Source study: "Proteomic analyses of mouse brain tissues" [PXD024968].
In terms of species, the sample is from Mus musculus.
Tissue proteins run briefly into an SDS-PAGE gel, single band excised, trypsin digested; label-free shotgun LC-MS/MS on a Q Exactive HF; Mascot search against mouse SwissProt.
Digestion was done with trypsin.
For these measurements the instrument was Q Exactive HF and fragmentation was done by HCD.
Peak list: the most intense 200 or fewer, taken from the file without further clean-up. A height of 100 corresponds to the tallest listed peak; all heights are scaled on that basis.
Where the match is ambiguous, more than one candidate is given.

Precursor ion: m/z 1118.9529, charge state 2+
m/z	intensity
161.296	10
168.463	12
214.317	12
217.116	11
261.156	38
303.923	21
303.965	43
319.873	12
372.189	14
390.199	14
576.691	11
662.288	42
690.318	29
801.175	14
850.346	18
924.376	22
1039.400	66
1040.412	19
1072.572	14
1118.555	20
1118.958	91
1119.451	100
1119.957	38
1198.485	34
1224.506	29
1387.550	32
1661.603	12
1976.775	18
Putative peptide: [Acetyl]-SGGRFDFDDGGAYC[Carbamidomethyl]GGWEGGK
Confidence: probable
Also possible: none
Chemical formula: C96H129N27O34S | Calculated mass: 2235.8916 Da | Explained intensity: 46% | Bond coverage: 9 of 20 | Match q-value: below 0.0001 | Source protein: Junctophilin-2 (Jph2, Q9ET78) | Precursor neutral mass: 2235.891 Da | Residues whose order the peaks leave open: S1-D6, F7-D8, G10-A12, G19-K21
What each peak is:
1039.400	b9
662.288	b6
261.156	y3
1198.485	y12
1387.550	b13
1224.506	b12
690.318	y7
924.376	b8
1976.775	b18
850.346	y8
390.199	y4
372.189	y4-H2O
1661.603	b16